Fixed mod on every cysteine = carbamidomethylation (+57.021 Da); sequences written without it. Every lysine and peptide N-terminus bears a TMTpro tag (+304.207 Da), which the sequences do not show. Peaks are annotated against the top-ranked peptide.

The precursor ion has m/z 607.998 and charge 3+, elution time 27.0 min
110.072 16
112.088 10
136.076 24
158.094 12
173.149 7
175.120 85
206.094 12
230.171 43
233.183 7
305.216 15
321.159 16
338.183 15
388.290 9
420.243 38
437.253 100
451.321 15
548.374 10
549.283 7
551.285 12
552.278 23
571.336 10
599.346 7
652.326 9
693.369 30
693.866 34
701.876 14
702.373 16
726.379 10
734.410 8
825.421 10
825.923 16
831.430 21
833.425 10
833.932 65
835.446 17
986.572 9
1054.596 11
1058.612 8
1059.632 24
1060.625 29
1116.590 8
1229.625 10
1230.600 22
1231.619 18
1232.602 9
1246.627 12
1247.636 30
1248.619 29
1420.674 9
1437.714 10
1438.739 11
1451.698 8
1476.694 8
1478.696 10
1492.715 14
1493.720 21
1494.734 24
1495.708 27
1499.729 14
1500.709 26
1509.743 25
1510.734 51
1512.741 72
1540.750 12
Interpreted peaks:
- 175.12: y_1
- 338.18: y_2
- 437.25: y_3
- 552.28: y_4
- 701.88: y_9²⁺
- 420.24: b_1
- 551.29: b_2
- 652.33: b_3
- 571.34: b_5²⁺
- 693.37: b_7²⁺
- 158.09: y_1-NH3
- 321.16: y_2-NH3
- 112.09: R-NH3 immonium
- 136.08: Y immonium
- 305.22: tag ion
- 693.87: b_7²⁺ iso1
- 702.37: y_9²⁺ iso1
Assignment: DMTGKEDVYR
Certainty: confident, 99%
PTMs: only the fixed ones; Chemical formula: C66[13C]14H130N16[15N]4O25S; Bonds covered: 8 of 9; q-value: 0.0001; From protein: Coatomer subunit gamma-2 (Copg2, Q9QXK3); Species: Mus musculus; Order taken from the database: G4-K5

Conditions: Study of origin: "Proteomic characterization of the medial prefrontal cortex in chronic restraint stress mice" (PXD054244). The sample was sourced from Mus musculus. Protease: trypsin. The data come from Orbitrap Fusion Lumos.